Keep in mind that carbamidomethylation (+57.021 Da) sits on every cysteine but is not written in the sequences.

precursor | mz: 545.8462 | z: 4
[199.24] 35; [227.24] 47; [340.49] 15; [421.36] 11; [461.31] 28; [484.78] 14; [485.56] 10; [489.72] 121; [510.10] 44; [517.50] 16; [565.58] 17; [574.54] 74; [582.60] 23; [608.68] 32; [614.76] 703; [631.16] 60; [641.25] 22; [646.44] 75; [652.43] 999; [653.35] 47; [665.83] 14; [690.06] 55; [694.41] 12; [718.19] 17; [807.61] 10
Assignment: LILPLKEILETTTSLKIVR
Confidence in the match: very likely, 90%
Modifications: none; Calculated monoisotopic mass: 2179.3555 Da; Bond coverage: 7 of 18; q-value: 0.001; Protein match: UTP20 small subunit processome component (UTP20, A0A8V0YC22); Protein's organism: Gallus gallus; Stretches of unproven order: P4-I8, S14-R19
Annotated peaks:
199.24: a2
227.24: b2
489.72: b13^3
510.10: y9^2
574.54: y10^2
614.76: y16^3
631.16: y11^2
652.43: y17^3
690.06: y18^3

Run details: Species: Gallus gallus. Proteins were subjected to digestion with trypsin. MS/MS acquired on LTQ Orbitrap Velos. Low-resolution MS/MS; allow 0.5 m/z on fragment masses.